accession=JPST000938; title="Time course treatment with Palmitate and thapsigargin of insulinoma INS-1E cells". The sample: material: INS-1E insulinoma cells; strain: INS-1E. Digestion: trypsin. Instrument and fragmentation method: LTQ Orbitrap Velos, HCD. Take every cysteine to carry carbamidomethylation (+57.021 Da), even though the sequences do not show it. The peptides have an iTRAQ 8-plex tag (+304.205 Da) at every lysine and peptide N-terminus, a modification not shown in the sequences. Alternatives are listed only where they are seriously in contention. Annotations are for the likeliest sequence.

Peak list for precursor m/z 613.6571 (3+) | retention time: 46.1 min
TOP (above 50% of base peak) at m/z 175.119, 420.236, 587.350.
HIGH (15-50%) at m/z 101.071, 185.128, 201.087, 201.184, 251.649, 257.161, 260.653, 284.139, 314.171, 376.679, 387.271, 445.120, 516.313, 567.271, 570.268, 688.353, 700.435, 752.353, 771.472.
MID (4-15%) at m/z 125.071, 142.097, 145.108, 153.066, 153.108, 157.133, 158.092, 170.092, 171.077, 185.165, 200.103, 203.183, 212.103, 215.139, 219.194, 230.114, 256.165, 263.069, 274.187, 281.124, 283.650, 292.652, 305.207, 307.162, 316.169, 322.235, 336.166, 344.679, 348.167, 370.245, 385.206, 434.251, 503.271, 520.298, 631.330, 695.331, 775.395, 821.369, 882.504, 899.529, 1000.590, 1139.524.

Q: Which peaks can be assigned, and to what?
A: [(175.119, "y1"), (274.187, "y2"), (387.271, "y3"), (516.313, "y4"), (587.350, "y5"), (700.435, "y6"), (771.472, "y7"), (899.529, "y8"), (420.236, "b1"), (567.271, "b2"), (695.331, "b3"), (752.353, "b4"), (1139.524, "b8"), (158.092, "y1-NH3"), (257.161, "y2-NH3"), (370.245, "y3-NH3"), (882.504, "y8-NH3"), (503.271, "b2-CH4SO"), (631.330, "b3-CH4SO"), (688.353, "b4-CH4SO"), (775.395, "b5-CH4SO"), (821.369, "b5-H2O"), (157.133, "int AL-CO"), (185.128, "int AL"), (200.103, "int QA"), (201.087, "int AE"), (212.103, "int TQ-H2O"), (230.114, "int TQ"), (256.165, "int ALA"), (314.171, "int LAE"), (385.206, "int ALAE"), (101.071, "imm Q"), (305.207, "whole tag")]

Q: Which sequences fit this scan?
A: DM[Oxidation]QGSTQALAEIVR 0.99